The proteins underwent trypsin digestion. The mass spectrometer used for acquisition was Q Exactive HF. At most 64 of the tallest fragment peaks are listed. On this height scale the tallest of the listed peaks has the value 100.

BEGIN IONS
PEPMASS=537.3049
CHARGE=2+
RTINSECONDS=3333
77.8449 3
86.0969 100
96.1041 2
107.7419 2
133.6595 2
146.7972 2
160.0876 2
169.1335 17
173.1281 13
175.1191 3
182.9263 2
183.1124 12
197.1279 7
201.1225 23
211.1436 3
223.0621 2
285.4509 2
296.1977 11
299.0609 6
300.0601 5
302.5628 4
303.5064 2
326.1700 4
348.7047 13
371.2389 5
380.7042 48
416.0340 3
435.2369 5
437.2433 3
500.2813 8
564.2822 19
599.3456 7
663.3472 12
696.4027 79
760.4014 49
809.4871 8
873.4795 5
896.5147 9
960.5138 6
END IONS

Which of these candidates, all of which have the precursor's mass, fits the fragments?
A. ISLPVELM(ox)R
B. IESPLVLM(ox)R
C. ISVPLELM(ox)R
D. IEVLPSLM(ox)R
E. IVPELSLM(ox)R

Answer: A

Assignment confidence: firm, 99%
Marked peaks:
* 86.0969 = imm L/I
* 169.1335 = int(PV-CO)
* 173.1281 = a2
* 175.1191 = y1
* 183.1124 = b2-H2O
* 197.1279 = int(PV)
* 201.1225 = b2
* 211.1436 = int(LP)
* 296.1977 = b3-H2O
* 326.1700 = int(PVE)
* 348.7047 = y6-CH4SO++
* 371.2389 = y3-CH4SO
* 380.7042 = y6++
* 435.2369 = y3
* 437.2433 = y7++
* 500.2813 = y4-CH4SO
* 564.2822 = y4
* 599.3456 = y5-CH4SO
* 663.3472 = y5
* 696.4027 = y6-CH4SO
* 760.4014 = y6
* 809.4871 = y7-CH4SO
* 873.4795 = y7
* 896.5147 = y8-CH4SO
* 960.5138 = y8